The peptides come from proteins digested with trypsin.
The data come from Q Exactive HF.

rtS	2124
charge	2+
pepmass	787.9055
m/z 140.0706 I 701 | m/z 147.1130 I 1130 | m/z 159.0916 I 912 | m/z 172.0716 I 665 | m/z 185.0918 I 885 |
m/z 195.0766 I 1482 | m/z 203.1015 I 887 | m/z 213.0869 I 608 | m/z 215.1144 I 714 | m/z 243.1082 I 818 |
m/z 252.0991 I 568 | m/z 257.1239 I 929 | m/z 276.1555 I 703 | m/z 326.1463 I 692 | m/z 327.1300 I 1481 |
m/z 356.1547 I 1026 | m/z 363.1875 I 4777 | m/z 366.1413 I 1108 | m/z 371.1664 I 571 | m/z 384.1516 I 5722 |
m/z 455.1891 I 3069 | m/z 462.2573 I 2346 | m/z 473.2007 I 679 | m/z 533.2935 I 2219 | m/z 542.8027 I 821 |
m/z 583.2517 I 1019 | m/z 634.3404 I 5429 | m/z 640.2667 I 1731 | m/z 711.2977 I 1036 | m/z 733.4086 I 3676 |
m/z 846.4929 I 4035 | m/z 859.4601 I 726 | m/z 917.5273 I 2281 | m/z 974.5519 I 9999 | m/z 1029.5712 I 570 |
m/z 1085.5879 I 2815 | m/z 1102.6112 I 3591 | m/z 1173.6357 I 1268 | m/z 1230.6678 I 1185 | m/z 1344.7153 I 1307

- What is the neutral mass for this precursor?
  Result 1573.796 Da; calc: (m/z − 1.00728) × 2.

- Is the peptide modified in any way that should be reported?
  No, nothing to report.

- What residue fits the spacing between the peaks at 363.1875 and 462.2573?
  Gap: 99.0698 | Match: valine (V) | Residue mass: 99.0684

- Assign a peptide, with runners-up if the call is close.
  1. ETGGGAQGALVTAVSEK [near certain, 99%]

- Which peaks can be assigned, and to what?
  147.1130 → y1
172.0716 → internal GGG
203.1015 → a2
213.0869 → b2-H2O
243.1082 → internal GGGA
257.1239 → internal GAQ
276.1555 → y2
327.1300 → b4-H2O
363.1875 → y3
384.1516 → b5-H2O
455.1891 → b6-H2O
462.2573 → y4
473.2007 → b6
533.2935 → y5
542.8027 → y11-H2O++
583.2517 → b7-H2O
634.3404 → y6
640.2667 → b8-H2O
733.4086 → y7
846.4929 → y8
917.5273 → y9
974.5519 → y10
1085.5879 → y11-NH3
1102.6112 → y11
1230.6678 → y13
1344.7153 → y15

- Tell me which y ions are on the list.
  y1, y2, y3, y4, y5, y6, y7, y8, y9, y10, y11, y13 and y15.

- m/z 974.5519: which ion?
  Identity of m/z 974.5519: y10 - the last 10 residues (GALVTAVSEK), charge 1+.